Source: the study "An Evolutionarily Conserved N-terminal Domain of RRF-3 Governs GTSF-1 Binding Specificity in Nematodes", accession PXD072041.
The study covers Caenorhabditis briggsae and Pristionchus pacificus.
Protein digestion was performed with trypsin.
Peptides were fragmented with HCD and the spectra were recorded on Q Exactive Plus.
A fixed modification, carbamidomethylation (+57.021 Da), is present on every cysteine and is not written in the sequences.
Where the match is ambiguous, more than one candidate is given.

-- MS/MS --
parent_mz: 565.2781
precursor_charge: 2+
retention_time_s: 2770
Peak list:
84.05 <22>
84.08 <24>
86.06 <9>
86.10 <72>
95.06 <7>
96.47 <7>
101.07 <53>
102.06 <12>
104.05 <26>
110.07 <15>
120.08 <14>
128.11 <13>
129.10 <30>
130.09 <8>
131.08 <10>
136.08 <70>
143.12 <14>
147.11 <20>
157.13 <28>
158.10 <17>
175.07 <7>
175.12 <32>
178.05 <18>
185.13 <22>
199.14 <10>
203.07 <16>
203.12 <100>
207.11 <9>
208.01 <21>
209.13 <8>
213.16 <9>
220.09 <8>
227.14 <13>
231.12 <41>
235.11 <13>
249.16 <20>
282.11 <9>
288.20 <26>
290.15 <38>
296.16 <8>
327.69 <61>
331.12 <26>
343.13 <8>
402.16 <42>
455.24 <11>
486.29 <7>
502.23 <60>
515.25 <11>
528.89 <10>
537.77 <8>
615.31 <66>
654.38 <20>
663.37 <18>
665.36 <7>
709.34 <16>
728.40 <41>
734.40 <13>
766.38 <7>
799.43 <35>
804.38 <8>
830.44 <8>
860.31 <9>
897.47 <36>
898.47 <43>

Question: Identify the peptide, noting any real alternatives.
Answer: SDQAILPDDR (prob. 99%)

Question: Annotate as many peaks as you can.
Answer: 175.12 y1 +R, 290.15 y2 +D, 502.23 y4 +PD, 615.31 y5 +L, 728.40 y6 +I, 799.43 y7 +A, 203.07 b2 +SD, 331.12 b3 +Q, 402.16 b4 +A, 515.25 b5 +I, 455.24 y8-H2O²⁺, 175.07 a2, 84.05 Q-NH3 immonium, 86.10 L/I immonium, 101.07 Q immonium

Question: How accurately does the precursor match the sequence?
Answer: The expected m/z is 565.2778, making the error +0.5 ppm.

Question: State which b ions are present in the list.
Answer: b2, b3, b4 and b5.